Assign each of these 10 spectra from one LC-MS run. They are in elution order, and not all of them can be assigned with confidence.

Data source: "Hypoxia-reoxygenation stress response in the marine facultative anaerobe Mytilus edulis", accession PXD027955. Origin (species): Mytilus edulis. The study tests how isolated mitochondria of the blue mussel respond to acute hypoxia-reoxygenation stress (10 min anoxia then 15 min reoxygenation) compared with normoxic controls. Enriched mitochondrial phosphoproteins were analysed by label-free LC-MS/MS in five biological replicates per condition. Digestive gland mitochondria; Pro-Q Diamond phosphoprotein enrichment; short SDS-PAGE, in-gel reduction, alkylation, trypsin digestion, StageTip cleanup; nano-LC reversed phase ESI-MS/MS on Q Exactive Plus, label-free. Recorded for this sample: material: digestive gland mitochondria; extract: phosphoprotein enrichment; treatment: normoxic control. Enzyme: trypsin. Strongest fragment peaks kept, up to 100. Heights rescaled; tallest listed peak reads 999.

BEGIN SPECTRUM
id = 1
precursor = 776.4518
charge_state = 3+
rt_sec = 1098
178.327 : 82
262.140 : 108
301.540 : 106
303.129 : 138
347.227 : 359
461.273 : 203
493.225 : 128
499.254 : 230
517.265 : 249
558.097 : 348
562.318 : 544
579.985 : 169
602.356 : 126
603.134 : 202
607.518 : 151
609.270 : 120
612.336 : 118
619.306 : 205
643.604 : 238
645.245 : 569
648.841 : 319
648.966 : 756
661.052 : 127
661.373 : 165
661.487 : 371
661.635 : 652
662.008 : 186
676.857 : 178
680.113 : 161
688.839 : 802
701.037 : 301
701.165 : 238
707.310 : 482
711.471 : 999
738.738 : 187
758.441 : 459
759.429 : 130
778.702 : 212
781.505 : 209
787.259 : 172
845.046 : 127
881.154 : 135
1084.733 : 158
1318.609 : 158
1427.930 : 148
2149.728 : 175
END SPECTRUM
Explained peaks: none
Candidate peptides: not identified

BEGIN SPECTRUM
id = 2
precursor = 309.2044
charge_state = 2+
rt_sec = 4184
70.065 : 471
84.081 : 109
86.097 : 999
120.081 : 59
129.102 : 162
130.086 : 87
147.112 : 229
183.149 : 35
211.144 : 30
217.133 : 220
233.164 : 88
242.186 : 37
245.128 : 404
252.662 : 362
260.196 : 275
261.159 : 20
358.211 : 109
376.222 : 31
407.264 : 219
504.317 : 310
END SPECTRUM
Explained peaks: none
Candidate peptides: unidentified

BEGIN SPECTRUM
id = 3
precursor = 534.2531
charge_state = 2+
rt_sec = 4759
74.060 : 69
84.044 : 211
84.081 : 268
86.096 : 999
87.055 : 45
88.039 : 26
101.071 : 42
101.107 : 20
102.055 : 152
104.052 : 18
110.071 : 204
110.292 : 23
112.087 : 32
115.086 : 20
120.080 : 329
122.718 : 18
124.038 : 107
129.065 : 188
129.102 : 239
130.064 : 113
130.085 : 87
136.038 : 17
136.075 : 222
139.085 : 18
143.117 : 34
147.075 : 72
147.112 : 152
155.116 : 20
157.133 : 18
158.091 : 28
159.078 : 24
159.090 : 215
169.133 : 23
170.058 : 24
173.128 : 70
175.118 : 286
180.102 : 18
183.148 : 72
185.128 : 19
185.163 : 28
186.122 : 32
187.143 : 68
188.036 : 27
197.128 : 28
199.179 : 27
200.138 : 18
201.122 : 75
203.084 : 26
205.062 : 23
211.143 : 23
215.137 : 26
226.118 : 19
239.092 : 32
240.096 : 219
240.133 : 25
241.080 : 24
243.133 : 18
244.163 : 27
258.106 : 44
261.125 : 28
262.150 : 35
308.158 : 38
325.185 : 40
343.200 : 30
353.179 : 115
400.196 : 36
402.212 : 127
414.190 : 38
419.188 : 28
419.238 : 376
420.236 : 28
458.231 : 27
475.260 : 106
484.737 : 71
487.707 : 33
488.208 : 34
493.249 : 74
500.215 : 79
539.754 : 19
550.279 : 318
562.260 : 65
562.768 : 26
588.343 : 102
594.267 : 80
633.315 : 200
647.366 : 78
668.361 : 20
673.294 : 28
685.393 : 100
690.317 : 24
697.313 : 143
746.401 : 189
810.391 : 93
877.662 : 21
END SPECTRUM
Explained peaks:
- 175.118: y1
- 419.238: y3
- 550.279: y4
- 697.313: y5
- 810.391: y6
- 258.106: b2
- 158.091: y1-NH3
- 402.212: y3-NH3
- 633.315: y5-CH4SO
- 746.401: y6-CH4SO
- 240.096: b2-H2O
- 241.080: b2-NH3
- 353.179: b3-H2O
- 500.215: b4-H2O
- 102.055: a1
- 343.200: a3
- 261.125: int. LM(ox)
- 84.044: immonium E-H2O
- 86.096: immonium L/I
- 101.071: immonium Q
- 104.052: immonium M
- 112.087: immonium R-NH3
- 120.080: immonium F
Candidate peptides: {"EQLM(ox)MPFR": "high, 90%"}
PTMs: oxidation on M4
Precursor error: -2.2 ppm
Protein: COX assembly mitochondrial protein (MEDL_696, A0A8S3PNI6)

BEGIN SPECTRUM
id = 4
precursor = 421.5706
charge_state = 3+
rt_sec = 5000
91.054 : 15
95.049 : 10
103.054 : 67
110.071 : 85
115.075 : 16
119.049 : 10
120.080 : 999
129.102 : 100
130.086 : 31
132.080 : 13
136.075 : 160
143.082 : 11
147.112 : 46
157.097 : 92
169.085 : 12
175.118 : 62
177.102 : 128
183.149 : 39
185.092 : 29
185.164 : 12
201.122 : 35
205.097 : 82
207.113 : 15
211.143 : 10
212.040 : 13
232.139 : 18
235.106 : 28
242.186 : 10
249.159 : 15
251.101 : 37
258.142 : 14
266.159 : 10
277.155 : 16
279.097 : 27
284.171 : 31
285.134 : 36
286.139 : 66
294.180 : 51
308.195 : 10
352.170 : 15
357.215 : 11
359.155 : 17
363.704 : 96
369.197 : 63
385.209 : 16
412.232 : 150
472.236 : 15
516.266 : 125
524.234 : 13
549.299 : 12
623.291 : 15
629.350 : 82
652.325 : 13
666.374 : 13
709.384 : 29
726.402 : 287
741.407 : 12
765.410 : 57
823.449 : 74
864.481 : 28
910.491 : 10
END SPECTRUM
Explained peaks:
- 147.112: y1
- 294.180: y2
- 524.234: y4
- 652.325: y5
- 765.410: y6
- 864.481: y7
- 286.139: b3
- 129.102: y1-H2O
- 130.086: y1-NH3
- 277.155: y2-NH3
- 201.122: a2
- 258.142: a3
- 357.215: int. LKD
- 359.155: int. KDD
- 385.209: int. DGLV
- 472.236: int. LKDD
- 120.080: immonium F
Candidate peptides: {"IDGLVLKDDFK": "very high, 98%"}
PTMs: none
Precursor error: -1.4 ppm
Probable co-eluting peptide: FGFSPPLFHGR (3+), giving y1 175.118, b2 205.097, y2 232.139, y3 369.197, y4 516.266, y5 629.350, y6 726.402, y7 823.449, y8 910.491

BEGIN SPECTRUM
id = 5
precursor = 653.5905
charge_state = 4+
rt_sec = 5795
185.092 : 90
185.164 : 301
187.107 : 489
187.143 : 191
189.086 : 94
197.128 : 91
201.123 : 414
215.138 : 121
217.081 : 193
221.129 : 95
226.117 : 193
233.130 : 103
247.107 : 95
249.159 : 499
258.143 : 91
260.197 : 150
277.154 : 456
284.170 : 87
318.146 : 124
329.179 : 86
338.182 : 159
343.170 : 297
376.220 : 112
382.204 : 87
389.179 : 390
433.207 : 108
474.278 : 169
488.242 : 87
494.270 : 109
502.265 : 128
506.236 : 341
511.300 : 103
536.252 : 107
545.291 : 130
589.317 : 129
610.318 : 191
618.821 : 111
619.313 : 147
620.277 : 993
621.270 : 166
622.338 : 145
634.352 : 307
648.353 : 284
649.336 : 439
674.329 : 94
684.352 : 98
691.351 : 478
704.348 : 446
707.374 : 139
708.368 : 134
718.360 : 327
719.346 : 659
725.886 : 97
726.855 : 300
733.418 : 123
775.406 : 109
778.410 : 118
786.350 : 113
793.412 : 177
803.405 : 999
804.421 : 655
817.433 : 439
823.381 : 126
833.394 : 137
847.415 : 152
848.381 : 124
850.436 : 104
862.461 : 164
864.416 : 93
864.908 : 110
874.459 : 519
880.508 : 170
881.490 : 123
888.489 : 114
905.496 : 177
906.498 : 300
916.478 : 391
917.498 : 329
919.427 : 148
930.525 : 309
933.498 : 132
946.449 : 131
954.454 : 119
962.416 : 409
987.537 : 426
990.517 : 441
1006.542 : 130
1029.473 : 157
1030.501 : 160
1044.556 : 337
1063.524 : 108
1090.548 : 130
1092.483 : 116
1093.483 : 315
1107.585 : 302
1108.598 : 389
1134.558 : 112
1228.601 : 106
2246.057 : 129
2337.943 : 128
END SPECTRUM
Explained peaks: none
Candidate peptides: unknown

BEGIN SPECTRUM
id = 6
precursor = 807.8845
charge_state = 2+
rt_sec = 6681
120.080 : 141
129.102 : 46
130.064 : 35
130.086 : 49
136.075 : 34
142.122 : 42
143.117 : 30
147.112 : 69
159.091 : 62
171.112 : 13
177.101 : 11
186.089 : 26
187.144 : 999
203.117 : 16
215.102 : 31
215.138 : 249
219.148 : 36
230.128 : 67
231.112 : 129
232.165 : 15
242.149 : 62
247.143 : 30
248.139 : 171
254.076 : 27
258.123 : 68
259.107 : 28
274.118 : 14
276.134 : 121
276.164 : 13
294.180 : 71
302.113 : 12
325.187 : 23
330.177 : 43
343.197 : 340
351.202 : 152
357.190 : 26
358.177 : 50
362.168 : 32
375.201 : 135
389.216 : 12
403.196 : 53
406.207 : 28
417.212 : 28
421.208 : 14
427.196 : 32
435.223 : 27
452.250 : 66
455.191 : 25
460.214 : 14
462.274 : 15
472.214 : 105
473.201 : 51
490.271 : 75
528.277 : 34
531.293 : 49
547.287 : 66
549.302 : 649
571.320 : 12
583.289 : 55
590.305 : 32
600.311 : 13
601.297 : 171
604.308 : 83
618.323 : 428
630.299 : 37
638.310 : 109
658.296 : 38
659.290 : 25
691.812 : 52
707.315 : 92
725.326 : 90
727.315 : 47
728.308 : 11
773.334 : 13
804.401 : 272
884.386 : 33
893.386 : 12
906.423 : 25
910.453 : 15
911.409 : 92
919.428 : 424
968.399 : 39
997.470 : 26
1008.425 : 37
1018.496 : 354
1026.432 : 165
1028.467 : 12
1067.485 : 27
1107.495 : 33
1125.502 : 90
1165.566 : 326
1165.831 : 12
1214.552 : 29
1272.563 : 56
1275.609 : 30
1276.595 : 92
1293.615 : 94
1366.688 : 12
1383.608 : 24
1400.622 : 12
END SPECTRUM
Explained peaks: none
Candidate peptides: unknown

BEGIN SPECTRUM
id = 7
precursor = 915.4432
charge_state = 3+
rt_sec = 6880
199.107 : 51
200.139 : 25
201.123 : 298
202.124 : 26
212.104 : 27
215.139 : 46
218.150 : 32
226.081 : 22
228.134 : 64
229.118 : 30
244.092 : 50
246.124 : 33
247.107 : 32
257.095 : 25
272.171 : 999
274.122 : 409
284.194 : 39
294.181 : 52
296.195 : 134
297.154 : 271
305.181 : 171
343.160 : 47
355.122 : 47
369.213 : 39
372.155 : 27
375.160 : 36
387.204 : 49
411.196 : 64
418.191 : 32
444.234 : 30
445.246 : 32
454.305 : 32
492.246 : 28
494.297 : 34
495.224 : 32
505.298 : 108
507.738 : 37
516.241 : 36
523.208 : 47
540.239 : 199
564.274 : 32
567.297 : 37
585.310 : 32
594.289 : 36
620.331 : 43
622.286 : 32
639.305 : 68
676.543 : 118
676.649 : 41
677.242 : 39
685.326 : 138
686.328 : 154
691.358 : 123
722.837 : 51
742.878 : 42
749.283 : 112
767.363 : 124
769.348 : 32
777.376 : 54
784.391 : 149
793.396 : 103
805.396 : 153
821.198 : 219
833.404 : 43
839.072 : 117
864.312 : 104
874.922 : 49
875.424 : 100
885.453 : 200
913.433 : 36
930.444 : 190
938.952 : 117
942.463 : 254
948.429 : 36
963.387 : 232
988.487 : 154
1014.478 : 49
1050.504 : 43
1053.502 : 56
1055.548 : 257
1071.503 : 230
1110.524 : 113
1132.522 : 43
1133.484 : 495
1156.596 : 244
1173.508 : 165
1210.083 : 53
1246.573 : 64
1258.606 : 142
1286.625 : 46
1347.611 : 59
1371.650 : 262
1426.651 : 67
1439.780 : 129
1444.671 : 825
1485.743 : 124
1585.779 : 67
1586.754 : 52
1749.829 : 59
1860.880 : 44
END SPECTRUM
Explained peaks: none
Candidate peptides: no peptide assigned

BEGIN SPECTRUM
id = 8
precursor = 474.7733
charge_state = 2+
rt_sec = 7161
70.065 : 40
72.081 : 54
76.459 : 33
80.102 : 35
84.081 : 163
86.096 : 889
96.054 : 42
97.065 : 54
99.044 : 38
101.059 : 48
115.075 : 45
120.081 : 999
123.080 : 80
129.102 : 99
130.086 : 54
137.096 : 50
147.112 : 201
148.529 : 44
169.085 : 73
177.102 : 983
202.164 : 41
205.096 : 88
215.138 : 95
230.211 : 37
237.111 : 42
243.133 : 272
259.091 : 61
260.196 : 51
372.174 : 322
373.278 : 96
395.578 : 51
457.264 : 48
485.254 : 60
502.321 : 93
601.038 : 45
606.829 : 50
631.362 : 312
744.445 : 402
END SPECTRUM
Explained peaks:
- 147.112: y1
- 260.196: y2
- 373.278: y3
- 502.321: y4
- 631.362: y5
- 744.445: y6
- 205.096: b2
- 129.102: y1-H2O
- 130.086: y1-NH3
- 177.102: a2
- 215.138: int. LE-CO
- 243.133: int. LE
- 259.091: int. EE
- 372.174: int. LEE
- 84.081: immonium K-NH3
- 86.096: immonium L/I
- 120.081: immonium F
Candidate peptides: {"GFLEEILK": "high, 95%"}
PTMs: none
Precursor error: -0.8 ppm
Protein: COP9 signalosome complex subunit 4 (MEDL_24758, A0A8S3RWI4)

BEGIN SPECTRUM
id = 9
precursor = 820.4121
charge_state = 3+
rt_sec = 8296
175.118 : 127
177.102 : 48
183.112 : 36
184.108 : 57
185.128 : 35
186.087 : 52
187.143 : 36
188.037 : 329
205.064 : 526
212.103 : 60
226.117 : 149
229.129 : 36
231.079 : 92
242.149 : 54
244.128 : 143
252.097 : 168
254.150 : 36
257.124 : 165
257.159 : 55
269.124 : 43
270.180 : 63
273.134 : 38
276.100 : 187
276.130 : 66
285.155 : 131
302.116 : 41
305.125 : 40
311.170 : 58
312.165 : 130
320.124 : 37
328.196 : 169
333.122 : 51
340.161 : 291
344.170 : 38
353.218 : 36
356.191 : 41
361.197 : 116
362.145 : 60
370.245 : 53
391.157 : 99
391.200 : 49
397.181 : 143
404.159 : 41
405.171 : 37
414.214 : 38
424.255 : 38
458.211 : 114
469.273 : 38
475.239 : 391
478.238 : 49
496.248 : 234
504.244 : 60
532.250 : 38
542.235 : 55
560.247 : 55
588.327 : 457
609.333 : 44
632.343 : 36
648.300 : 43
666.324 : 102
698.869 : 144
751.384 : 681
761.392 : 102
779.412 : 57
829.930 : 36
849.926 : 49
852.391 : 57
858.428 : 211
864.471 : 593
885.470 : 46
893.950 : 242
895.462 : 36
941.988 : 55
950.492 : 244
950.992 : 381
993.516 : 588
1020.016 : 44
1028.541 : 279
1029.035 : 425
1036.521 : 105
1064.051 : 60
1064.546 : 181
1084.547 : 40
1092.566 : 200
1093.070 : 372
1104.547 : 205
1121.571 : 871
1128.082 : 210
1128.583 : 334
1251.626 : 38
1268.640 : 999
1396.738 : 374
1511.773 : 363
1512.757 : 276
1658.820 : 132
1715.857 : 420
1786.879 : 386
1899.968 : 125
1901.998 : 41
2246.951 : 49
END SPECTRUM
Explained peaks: none
Candidate peptides: no peptide assigned

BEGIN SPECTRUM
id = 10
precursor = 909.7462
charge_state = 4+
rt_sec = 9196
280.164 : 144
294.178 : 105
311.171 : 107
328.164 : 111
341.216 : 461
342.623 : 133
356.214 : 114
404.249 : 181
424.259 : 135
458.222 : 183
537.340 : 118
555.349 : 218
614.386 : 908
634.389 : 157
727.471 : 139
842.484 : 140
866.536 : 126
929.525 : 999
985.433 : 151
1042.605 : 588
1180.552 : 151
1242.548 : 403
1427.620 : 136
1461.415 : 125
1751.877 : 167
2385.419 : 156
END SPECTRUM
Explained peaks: none
Candidate peptides: no peptide assigned